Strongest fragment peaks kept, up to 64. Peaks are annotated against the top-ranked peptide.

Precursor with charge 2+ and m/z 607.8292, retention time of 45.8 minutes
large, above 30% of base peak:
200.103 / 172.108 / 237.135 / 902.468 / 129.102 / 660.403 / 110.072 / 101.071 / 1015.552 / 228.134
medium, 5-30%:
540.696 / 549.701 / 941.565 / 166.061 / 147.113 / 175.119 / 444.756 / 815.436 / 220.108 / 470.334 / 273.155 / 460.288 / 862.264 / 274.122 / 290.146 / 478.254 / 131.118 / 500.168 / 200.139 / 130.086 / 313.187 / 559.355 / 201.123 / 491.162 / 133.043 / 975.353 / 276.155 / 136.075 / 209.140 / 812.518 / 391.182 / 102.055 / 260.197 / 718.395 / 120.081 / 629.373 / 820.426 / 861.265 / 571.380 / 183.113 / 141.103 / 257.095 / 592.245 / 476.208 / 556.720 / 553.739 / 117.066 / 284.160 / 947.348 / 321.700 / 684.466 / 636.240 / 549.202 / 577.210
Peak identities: 200.103: b2 | 172.108: a2 | 902.468: y9 | 101.071: a1 | 1015.552: y10 | 175.119: y1 | 815.436: y8 | 313.187: b3 | 102.055: immonium E | 629.373: y6
Plausible peptides: {"[Carbamidomethyl]-AAISGENAGLVR": 0.35}
Measured neutral mass: 1213.644 Da

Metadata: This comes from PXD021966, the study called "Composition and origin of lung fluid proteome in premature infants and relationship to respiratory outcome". Taxonomy: Homo sapiens. Recorded for this sample: material: blood plasma; clinical group: intubated premature infant with lung injury. Proteolysis was carried out with trypsin. Setup: Q Exactive, HCD.